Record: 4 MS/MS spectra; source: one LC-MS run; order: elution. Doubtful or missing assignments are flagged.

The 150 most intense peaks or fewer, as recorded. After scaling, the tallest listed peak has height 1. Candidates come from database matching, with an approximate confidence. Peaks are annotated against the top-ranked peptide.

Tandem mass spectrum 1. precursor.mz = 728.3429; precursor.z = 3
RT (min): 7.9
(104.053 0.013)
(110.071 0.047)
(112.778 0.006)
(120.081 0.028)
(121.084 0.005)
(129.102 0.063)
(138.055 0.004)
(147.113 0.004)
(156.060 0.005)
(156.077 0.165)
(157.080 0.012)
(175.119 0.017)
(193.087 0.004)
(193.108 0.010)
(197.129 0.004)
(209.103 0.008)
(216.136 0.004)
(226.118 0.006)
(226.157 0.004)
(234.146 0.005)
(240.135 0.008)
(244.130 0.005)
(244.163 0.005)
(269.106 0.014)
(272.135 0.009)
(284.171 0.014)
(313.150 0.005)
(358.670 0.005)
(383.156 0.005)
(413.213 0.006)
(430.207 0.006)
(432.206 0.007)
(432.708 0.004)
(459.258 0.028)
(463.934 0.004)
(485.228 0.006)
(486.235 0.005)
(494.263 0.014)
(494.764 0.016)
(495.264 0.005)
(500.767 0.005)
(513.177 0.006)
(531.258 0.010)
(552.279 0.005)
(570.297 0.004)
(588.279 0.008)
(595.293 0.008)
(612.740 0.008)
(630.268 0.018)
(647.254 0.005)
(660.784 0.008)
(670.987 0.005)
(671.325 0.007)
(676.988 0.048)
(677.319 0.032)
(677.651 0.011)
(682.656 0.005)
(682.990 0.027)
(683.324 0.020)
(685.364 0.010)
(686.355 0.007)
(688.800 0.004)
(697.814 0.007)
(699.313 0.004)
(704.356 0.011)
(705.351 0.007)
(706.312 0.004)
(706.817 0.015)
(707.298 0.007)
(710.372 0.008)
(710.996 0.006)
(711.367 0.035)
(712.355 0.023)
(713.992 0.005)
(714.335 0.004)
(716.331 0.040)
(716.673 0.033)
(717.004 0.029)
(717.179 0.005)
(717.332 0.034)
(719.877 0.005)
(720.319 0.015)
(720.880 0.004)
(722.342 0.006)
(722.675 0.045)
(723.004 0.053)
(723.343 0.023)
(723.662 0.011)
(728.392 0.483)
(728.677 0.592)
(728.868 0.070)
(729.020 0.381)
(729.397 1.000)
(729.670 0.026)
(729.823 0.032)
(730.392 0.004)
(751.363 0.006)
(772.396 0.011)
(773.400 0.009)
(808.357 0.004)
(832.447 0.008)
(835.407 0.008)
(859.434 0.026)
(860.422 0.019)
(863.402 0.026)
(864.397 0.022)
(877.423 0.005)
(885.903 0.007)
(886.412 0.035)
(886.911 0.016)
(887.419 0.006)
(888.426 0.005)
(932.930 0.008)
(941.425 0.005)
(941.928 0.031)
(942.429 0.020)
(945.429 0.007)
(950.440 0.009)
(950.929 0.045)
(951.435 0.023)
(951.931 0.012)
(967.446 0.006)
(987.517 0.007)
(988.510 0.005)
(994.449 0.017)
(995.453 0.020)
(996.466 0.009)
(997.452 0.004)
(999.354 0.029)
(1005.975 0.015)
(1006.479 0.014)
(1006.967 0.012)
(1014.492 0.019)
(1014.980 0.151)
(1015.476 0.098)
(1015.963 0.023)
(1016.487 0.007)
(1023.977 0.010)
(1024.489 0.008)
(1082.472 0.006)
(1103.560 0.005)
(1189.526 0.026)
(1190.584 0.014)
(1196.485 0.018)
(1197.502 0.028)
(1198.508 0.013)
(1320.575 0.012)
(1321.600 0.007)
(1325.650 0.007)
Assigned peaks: no assignments
Peptide candidates: unidentified

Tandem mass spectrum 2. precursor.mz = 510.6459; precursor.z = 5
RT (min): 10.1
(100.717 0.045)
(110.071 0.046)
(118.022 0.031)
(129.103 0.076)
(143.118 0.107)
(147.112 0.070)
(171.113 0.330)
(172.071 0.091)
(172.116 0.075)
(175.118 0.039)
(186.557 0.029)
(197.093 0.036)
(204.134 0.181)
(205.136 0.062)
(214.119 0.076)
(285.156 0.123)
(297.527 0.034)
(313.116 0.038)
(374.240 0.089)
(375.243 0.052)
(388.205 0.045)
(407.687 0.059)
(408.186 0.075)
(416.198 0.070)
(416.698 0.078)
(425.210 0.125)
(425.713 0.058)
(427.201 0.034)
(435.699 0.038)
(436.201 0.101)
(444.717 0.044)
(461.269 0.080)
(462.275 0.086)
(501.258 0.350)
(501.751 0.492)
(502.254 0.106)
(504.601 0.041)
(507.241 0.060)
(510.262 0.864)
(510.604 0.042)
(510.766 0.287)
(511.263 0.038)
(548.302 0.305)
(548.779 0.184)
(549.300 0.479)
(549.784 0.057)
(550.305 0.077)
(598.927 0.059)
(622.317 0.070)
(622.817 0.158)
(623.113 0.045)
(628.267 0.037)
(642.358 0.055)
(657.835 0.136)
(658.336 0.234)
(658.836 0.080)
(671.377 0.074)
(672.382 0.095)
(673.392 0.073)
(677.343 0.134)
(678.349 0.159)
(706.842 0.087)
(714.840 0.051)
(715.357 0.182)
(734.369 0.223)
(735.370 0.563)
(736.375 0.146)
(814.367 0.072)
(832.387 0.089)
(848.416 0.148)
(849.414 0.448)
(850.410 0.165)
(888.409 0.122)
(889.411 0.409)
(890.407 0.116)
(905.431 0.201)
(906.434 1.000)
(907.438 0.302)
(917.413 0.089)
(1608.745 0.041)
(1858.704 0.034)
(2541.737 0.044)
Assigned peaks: no assignments
Peptide candidates: no reliable match
Several fragments fit a peptide of similar m/z: LGNGESSGLGK [z=2] - 147.11 -> y1+, 171.11 -> b2+, 204.13 -> y2+, 285.16 -> b3+, 374.24 -> y4+, 461.27 -> y5+, 548.30 -> y6+, 677.34 -> y7+, 734.37 -> y8+, 848.42 -> y9+, 905.43 -> y10+

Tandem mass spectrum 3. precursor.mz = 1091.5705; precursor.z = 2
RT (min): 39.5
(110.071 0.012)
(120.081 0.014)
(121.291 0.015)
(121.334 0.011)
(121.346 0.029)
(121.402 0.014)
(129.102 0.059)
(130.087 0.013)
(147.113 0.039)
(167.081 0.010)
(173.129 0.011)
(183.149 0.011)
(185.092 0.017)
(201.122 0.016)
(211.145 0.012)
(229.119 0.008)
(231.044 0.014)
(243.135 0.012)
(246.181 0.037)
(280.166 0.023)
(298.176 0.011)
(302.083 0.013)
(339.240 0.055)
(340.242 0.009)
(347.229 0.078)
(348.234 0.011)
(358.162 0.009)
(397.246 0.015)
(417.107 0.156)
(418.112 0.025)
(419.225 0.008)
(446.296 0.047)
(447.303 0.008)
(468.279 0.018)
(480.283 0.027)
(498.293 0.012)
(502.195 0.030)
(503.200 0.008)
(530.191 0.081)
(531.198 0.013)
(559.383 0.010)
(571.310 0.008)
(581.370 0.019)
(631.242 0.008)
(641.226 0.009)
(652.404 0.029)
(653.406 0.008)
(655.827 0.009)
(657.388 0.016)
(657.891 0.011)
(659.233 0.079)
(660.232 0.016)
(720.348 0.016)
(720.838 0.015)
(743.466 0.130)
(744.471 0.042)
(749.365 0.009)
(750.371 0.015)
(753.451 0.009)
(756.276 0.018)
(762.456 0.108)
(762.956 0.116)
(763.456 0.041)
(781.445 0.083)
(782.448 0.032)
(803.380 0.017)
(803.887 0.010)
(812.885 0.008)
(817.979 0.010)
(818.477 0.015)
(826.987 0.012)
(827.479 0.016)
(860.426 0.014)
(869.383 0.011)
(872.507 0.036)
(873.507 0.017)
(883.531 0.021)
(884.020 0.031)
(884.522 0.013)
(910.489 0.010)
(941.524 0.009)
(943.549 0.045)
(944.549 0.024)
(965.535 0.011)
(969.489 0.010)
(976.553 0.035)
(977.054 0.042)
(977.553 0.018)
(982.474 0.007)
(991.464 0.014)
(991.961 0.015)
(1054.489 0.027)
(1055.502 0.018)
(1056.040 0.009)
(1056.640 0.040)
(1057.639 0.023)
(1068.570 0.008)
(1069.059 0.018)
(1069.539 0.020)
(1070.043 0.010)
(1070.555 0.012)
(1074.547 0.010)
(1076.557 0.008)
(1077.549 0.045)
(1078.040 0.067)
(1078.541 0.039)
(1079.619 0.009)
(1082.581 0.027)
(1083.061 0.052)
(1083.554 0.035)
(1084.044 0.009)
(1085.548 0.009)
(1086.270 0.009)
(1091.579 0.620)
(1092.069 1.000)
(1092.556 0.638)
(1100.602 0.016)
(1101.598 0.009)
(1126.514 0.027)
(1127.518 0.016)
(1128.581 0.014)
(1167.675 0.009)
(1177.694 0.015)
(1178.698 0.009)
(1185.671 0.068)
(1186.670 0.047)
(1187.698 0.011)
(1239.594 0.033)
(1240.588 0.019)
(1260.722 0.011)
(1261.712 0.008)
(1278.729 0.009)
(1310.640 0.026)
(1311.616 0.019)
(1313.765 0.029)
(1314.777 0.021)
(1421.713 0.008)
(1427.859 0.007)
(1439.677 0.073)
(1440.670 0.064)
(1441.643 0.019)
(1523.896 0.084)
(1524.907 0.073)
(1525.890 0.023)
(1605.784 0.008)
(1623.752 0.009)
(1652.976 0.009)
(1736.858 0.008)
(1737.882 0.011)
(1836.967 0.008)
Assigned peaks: no assignments
Peptide candidates: none found

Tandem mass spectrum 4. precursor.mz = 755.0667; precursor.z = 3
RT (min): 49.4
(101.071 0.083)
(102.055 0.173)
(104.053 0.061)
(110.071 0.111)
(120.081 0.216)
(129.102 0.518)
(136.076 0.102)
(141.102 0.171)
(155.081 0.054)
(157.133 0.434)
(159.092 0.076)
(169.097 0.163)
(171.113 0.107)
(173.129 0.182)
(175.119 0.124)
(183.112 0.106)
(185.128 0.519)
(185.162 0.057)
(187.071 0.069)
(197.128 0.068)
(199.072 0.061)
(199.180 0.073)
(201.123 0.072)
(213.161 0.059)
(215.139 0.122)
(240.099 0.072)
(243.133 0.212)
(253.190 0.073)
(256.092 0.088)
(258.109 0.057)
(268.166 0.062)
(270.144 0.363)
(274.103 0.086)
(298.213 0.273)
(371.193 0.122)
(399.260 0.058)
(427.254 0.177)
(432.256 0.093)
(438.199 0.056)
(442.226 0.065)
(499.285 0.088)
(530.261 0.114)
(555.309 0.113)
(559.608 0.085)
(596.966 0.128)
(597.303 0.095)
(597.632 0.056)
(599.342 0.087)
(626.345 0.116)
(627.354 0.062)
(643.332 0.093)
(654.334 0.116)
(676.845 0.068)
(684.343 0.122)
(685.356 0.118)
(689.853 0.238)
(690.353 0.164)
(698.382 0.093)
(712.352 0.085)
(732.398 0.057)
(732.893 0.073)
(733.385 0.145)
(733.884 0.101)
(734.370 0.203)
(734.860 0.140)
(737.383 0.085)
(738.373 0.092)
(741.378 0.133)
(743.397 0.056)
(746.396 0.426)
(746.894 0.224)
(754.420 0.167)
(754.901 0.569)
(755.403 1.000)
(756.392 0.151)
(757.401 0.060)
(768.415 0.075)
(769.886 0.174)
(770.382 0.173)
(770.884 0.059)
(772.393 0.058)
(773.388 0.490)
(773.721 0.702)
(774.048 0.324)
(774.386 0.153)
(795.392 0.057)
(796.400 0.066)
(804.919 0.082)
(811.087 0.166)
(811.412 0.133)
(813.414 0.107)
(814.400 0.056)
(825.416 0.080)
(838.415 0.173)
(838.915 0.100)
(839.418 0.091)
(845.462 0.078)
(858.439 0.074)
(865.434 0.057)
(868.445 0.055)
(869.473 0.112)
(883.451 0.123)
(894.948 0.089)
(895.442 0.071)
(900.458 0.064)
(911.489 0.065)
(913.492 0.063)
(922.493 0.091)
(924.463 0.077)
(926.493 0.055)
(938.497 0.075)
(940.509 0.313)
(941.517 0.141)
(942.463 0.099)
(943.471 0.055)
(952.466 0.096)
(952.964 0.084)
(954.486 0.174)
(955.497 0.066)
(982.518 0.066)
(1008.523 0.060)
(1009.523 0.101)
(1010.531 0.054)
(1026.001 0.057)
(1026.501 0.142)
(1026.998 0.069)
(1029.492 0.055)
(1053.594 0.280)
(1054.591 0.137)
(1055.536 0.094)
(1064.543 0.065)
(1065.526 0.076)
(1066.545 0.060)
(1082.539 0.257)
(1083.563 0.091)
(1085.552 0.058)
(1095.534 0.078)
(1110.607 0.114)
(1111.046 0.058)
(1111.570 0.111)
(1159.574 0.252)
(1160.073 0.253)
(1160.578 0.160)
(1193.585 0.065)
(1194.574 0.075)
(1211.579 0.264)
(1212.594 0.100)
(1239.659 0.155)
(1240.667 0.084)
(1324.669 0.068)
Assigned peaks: no assignments
Peptide candidates: unassigned

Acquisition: Derived from Akkermansia muciniphila ATCC BAA-835. The sample: strain: MucT (ATCC BAA-835); material: cells; medium: basal medium; treatment: vehicle control; time: 21 h. enzyme=trypsin. Acquisition: HCD on Orbitrap Exploris 480.